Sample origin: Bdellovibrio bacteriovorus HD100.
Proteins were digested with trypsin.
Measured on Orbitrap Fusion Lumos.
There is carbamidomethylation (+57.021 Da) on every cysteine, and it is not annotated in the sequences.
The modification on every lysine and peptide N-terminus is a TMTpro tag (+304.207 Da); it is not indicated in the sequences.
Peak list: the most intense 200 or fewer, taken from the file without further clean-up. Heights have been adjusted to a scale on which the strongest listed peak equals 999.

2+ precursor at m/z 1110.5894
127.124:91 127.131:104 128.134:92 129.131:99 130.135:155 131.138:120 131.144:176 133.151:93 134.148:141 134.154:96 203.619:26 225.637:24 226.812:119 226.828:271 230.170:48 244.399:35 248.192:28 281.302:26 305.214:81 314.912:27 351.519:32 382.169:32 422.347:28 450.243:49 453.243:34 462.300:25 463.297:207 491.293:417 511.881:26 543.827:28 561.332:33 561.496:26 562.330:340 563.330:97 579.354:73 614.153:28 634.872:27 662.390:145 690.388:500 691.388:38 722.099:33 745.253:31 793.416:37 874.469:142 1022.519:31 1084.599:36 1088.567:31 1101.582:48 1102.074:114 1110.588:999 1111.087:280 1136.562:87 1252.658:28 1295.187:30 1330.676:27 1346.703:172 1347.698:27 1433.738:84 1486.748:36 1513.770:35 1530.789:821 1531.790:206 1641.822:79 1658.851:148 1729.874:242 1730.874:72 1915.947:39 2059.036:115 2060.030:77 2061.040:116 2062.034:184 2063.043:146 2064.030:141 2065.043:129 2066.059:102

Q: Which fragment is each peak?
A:
m/z 450.243: y3
m/z 793.416: y6
m/z 1022.519: y8
m/z 1136.562: y9
m/z 1346.703: y11
m/z 1433.738: y12
m/z 1530.789: y13
m/z 1658.851: y14
m/z 1729.874: y15
m/z 491.293: b1
m/z 562.330: b2
m/z 690.388: b3
m/z 874.469: b5
m/z 1084.599: b7
m/z 1513.770: y13-NH3
m/z 1641.822: y14-NH3
m/z 463.297: a1
m/z 662.390: a3
m/z 1101.582: precursor-H2O++
m/z 1102.074: precursor-NH3++
m/z 1110.588: precursor++
m/z 453.243: internal-PINQ
m/z 305.214: cleaved tag
m/z 127.124: reporter
m/z 127.131: reporter
m/z 128.134: reporter
m/z 129.131: reporter
m/z 130.135: reporter
m/z 131.138: reporter
m/z 131.144: reporter
m/z 133.151: reporter
m/z 134.148: reporter
m/z 134.154: reporter
m/z 563.330: b2 M+1
m/z 691.388: b3 M+1
m/z 1111.087: precursor++ M+1
m/z 1347.698: y11 M+1
m/z 1531.790: y13 M+1
m/z 1730.874: y15 M+1

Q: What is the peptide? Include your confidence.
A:
* WAQPSPINQTTEIFQR	99%

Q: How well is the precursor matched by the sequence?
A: Calculation gives m/z 1110.5903, hence an error of -0.8 ppm.

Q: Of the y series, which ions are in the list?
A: y3, y6, y8, y9, y11, y12, y13, y14 and y15.